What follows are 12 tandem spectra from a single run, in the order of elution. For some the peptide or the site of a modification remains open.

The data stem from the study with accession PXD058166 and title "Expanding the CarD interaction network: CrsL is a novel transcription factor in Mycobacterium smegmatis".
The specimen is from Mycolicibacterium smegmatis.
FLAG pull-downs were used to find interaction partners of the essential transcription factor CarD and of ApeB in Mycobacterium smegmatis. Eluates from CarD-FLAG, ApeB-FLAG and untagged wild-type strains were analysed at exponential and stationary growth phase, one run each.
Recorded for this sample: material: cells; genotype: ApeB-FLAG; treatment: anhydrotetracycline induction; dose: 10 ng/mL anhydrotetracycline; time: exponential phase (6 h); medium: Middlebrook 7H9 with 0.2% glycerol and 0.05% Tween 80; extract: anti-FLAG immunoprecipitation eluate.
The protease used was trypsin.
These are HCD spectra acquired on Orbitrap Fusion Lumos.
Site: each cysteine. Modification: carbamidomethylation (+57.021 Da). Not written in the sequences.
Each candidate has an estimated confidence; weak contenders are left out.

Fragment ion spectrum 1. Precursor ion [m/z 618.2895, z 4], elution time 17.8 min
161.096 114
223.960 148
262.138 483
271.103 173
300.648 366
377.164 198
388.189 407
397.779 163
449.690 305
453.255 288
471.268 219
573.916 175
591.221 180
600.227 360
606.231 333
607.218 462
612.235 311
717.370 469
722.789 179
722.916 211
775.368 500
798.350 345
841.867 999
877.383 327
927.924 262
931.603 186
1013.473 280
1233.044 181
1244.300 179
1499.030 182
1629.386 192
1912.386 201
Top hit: RVAGSM(+15.99)VASGDMAHATHPNYPER (prob. 90%)
Protein match: Probable M18 family aminopeptidase 2 (apeB, I7FLC6); Species: Mycolicibacterium smegmatis; Residues the ladder does not order: R1-S5, M6-V7, G10-A15, T16-H17, P18-R23
Marked peaks:
300.648,b6-H2O^2+
388.189,y6^2+
453.255,b5-H2O
471.268,b5
717.370,b7
775.368,y6
798.350,y14^2+
841.867,y15^2+
877.383,y16^2+
1013.473,y8

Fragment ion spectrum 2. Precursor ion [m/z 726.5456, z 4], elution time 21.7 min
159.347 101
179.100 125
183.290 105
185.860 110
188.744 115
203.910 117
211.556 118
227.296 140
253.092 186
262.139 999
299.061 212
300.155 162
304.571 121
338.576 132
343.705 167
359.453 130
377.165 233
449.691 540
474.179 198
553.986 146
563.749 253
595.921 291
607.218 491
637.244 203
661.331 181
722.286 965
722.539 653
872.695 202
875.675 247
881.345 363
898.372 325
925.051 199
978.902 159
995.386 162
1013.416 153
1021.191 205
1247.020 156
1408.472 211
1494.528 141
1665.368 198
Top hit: no reliable match

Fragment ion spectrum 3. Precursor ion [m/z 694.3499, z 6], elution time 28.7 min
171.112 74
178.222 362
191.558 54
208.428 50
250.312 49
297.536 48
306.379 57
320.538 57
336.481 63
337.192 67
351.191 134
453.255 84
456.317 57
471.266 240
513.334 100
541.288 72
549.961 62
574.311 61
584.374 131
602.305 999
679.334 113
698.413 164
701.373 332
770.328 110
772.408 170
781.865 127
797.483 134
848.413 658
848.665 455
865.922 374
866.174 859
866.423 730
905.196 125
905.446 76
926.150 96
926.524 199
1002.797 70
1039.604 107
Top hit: RVAGSMVASGDM(+15.99)AHATHPNYPERHEPGHLIEVNAGPVLK (prob. 90%)
Protein match: Probable M18 family aminopeptidase 2 (apeB, I7FLC6); Species: Mycolicibacterium smegmatis; Residues the ladder does not order: R1-S5, S9-L29, P36-K39
Marked peaks:
351.191,b7^2+
453.255,b5-H2O
456.317,y4
471.266,b5
513.334,y5
574.311,a6
584.374,y6
602.305,b6
698.413,y7
701.373,b7
772.408,b8
797.483,y8
926.524,y9
1039.604,y10

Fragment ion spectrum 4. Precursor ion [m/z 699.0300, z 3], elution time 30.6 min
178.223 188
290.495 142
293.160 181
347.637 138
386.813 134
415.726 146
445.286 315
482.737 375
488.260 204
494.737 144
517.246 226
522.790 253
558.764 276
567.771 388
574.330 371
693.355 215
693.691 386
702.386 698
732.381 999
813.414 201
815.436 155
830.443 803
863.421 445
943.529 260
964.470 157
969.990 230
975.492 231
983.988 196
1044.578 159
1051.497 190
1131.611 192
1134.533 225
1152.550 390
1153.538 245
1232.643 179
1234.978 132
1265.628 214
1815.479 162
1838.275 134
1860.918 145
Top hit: RPYAPFMTSTLQQEAARK (prob. 99%)
Protein match: DNA topoisomerase 1 (topA, A0R5D9); Species: Mycolicibacterium smegmatis; Residues the ladder does not order: P2-A4, A15-K18
Marked peaks:
293.160,b5^2+
415.726,y7^2+
445.286,y4
482.737,b8^2+
488.260,b4
517.246,b9-H2O^2+
522.790,y9^2+
567.771,b10-H2O^2+
574.330,y5
693.355,precursor-NH3^3+
693.691,precursor-NH3^3+ isotope
702.386,y6
732.381,b6
813.414,y7-NH3
830.443,y7
863.421,b7
943.529,y8
964.470,b8
969.990,y17^2+
1044.578,y9
1051.497,b9
1131.611,y10
1134.533,b10-H2O
1152.550,b10
1232.643,y11
1265.628,b11

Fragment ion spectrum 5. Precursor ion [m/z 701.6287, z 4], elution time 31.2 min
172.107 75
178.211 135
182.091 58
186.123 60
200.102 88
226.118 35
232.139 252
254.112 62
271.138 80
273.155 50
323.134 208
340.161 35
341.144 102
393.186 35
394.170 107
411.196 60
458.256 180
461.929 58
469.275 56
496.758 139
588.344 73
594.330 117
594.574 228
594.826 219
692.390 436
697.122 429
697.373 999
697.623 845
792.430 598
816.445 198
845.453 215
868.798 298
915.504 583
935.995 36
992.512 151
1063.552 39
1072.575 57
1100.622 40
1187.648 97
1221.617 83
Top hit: QAASAPPLRELGNDPVSGKPMVIKDGR (prob. 90%)
Protein match: DNA topoisomerase 1 (topA, A0R5D9); Species: Mycolicibacterium smegmatis; Residues the ladder does not order: Q1-A2, S4-A5, P6-D14, P15-V16, G18-K19, P20-V22, I23-D25, G26-R27
Marked peaks:
172.107,a2
182.091,b2-H2O
186.123,int GK
200.102,b2
232.139,y2
254.112,b3-NH3
271.138,b3
273.155,int SGK
340.161,b4-H2O
341.144,b4-NH3
411.196,b5-H2O
458.256,y8^2+
461.929,y13^3+
469.275,int PVSGK
588.344,y5
594.330,y11^2+
692.390,y13^2+
697.122,precursor-H2O^4+
697.373,precursor-NH3^4+
697.623,precursor-NH3^4+ isotope
792.430,y22^3+
868.798,y25^3+
915.504,y8
935.995,b19-H2O^2+
1100.622,y10
1187.648,y11

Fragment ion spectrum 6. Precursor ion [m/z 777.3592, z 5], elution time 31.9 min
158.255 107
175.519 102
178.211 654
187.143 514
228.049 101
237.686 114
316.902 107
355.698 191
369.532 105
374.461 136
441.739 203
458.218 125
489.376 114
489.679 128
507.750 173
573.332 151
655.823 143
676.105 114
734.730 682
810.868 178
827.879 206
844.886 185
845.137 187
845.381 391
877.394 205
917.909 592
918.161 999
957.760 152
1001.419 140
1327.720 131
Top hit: TIYEHDRVPAGWNDESGSDRTADGNAADTAHALVDR (prob. 60%) / none of these (prob. 40%)
Marked peaks:
187.143,a2
355.698,y6^2+
441.739,y8^2+
458.218,b7^2+
507.750,b8^2+
573.332,y5
655.823,y13^2+
827.879,b14^2+

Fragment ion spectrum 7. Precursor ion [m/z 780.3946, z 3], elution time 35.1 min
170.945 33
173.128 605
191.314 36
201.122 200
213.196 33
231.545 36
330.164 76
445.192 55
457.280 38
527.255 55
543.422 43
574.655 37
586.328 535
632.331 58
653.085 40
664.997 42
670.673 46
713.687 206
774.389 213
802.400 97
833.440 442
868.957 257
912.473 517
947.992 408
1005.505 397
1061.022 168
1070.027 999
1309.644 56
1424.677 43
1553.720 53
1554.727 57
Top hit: TVEDASAPFRIVGGHTDSPNLR (prob. 90%)
Protein match: Probable M18 family aminopeptidase 2 (apeB, I7FLC6); Species: Mycolicibacterium smegmatis; Residues the ladder does not order: T1-V2, P8-V12, G13-H15, T16-D17, S18-R22
Marked peaks:
173.128,a2
201.122,b2
330.164,b3
445.192,b4
527.255,y10^2+
586.328,y5
670.673,y19^3+
713.687,y20^3+
774.389,precursor-H2O^3+
802.400,y7
833.440,y15^2+
868.957,y16^2+
912.473,y17^2+
947.992,y18^2+
1005.505,y19^2+
1061.022,y20-H2O^2+
1070.027,y20^2+

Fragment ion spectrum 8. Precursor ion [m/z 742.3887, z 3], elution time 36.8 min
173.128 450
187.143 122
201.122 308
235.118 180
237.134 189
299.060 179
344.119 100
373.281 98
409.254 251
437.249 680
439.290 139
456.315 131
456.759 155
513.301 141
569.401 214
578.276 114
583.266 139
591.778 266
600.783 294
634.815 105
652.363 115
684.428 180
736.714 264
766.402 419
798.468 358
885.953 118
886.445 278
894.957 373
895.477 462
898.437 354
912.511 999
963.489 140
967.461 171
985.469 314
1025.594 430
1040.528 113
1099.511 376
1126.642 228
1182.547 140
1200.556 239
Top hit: no reliable match

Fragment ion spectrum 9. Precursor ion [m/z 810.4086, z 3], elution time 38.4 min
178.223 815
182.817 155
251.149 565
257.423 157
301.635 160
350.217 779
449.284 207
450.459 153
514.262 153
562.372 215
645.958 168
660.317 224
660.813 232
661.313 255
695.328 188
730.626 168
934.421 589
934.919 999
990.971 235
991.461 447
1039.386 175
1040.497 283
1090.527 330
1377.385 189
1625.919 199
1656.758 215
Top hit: LHVVLPGSPNRGMFGGDGAYGEAK (prob. 60%) / none of these (prob. 40%)
Marked peaks:
251.149,b2
350.217,b3
449.284,b4
562.372,b5
695.328,y7
934.421,y19^2+
934.919,y19^2+ isotope
990.971,y20^2+
1040.497,y21^2+

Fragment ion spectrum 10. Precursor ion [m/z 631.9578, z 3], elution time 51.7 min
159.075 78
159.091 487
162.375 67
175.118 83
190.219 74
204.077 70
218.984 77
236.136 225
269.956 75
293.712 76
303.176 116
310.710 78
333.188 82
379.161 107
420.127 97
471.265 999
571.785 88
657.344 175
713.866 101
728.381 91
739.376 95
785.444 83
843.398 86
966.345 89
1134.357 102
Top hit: DAGYTELAETDAWPAAGR (prob. 90%)
Protein match: Probable M18 family aminopeptidase 2 (apeB, I7FLC6); Species: Mycolicibacterium smegmatis; Residues the ladder does not order: D1-D11, P14-A15, A16-G17
Marked peaks:
159.075,a2
159.091,imm(W)
175.118,y1
236.136,y5^2+
303.176,y3
471.265,y5
657.344,y6
728.381,y7

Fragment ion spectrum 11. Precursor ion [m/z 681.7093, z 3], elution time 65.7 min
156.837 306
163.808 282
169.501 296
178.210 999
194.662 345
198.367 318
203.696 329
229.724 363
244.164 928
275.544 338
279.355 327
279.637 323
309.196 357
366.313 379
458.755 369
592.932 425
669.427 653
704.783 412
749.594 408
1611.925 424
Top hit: unidentified

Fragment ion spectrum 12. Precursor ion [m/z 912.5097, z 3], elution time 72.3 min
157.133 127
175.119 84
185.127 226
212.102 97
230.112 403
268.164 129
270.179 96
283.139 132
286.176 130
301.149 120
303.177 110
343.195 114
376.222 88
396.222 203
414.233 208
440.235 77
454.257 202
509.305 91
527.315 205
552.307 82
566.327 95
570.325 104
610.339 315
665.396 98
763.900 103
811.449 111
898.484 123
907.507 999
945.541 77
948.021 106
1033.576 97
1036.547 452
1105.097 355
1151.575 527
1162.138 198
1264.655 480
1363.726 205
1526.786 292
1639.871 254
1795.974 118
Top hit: LATQIGSGLVGVLYVLDEPSIGLHQR (prob. 99%)
Protein match: UvrABC system protein A (uvrA, A0QYW4); Species: Mycolicibacterium smegmatis; Residues the ladder does not order: L1-A2, G6-L9, G11-V12, P19-I21, G22-L23
Marked peaks:
157.133,a2
175.119,y1
185.127,b2
212.102,int TQ-H2O
230.112,int TQ
268.164,b3-H2O
270.179,int GLV
283.139,int ATQ-H2O
286.176,b3
301.149,int ATQ
303.177,y2
343.195,int TQI
376.222,int VLY
396.222,b4-H2O
414.233,b4
440.235,y3
454.257,y8^2+
509.305,b5-H2O
527.315,b5
566.327,b6-H2O
610.339,y5
763.900,y13^2+
898.484,y16^2+
907.507,y8
948.021,y17^2+
1036.547,y9
1105.097,y21^2+
1151.575,y10
1264.655,y11
1363.726,y12
1526.786,y13
1639.871,y14
1795.974,y16